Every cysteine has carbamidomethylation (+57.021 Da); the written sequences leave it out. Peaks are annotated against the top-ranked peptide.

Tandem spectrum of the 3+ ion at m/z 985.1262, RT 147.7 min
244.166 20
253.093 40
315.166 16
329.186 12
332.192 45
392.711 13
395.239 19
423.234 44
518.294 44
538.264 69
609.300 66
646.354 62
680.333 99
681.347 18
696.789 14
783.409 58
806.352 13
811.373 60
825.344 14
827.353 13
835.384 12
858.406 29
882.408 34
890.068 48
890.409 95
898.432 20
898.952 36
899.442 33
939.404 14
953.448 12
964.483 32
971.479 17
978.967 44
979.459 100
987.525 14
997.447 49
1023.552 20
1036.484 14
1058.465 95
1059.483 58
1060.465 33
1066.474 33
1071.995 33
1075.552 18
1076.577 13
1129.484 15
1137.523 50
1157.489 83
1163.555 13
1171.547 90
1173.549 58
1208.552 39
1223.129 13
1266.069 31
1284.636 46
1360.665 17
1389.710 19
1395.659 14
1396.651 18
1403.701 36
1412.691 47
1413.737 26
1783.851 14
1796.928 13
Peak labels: {"979.46": "p-NH3(3+)", "680.33": "b7", "1058.47": "y10", "890.41": "y25(3+)+i", "1171.55": "y11", "1157.49": "b11", "538.26": "b5", "609.30": "b6", "646.35": "y7", "811.37": "b8", "783.41": "y8", "1137.52": "y21(2+)", "997.45": "b10", "890.07": "y25(3+)", "1412.69": "y13", "1284.64": "y12", "332.19": "y3", "518.29": "y5", "978.97": "y18(2+)", "423.23": "b4", "253.09": "int(HD)", "1208.55": "y23(2+)", "898.95": "y17(2+)", "882.41": "b9", "1072.00": "y20(2+)", "1266.07": "y24(2+)", "898.43": "y9", "395.24": "a4", "1396.65": "y13-NH3+i", "315.17": "y3-NH3", "1036.48": "y19(2+)", "1395.66": "y13-NH3", "1796.93": "y17", "835.38": "b16(2+)"}
Match: TALHDAAMADCPSSIQLLCDHGASVNAK (high, 99%)
Modified residues: only the fixed ones
Matched intensity: 71%
Backbone bonds with an ion: 18 of 27
From protein: Uveal autoantigen with coiled-coil domains and ankyrin repeats (UACA, Q9BZF9)
Position in protein: 136-163
Species: Homo sapiens
Observed mass: 2952.357 Da

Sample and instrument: Source species: Homo sapiens. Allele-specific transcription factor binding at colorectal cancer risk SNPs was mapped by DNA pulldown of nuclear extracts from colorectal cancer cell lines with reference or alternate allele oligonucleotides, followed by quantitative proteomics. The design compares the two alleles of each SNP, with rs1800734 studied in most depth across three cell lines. Sample conditions: strain: LoVo. Digestion was done with trypsin. Fragmentation was done with HCD.